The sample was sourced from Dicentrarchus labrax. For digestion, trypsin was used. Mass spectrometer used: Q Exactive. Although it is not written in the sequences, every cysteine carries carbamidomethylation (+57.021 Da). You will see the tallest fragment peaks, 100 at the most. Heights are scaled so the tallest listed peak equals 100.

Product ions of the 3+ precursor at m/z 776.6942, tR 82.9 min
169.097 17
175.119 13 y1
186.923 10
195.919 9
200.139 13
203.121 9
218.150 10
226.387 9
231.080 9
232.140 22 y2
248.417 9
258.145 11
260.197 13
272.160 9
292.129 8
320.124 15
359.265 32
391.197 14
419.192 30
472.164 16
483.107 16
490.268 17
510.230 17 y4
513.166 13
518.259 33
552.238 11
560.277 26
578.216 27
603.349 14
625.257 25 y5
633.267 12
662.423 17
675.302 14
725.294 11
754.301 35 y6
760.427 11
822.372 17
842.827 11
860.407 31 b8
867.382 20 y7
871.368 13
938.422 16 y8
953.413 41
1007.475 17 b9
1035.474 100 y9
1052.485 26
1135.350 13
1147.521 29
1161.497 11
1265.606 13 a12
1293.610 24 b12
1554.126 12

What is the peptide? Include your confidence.
PRPYSMAGFGTQPAIEDYDGR
Estimated confidence: near certain
Not ruled out: none

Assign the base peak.
Ion: y9. m/z: 1035.474. Corresponds to the last 9 residues (PAIEDYDGR), charge 1+.

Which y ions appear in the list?
y1, y2, y4, y5, y6, y7, y8 and y9.

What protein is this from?
BAR/IMD domain-containing adapter protein 2 (baiap2a, A0A8C4HL90), residues 509 to 529.

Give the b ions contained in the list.
b8, b9 and b12.